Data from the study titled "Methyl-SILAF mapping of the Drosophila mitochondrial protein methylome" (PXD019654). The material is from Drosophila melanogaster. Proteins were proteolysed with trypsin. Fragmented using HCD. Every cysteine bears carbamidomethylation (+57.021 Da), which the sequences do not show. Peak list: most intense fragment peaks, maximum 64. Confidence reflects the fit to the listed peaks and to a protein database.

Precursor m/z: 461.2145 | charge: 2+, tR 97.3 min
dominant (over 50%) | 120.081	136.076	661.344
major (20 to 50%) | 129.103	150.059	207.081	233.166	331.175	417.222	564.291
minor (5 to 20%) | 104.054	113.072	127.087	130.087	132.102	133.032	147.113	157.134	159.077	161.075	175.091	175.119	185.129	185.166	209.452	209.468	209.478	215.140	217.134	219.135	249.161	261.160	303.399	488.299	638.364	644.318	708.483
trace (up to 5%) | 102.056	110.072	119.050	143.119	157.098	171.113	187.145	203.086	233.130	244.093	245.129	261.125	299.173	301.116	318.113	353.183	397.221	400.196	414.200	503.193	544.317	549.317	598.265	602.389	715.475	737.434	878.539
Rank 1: AMDQGLVGM
Reliability: favoured
Other possibilities: none close
Measured neutral mass: 920.414 Da
Annotation: {"Imm-M": 104.054, "y1+": 150.059, "a2+": 175.091, "b2+": 203.086, "y2+": 207.081, "b3+": 318.113, "b5+": 503.193, "b6-H2O+": 598.265}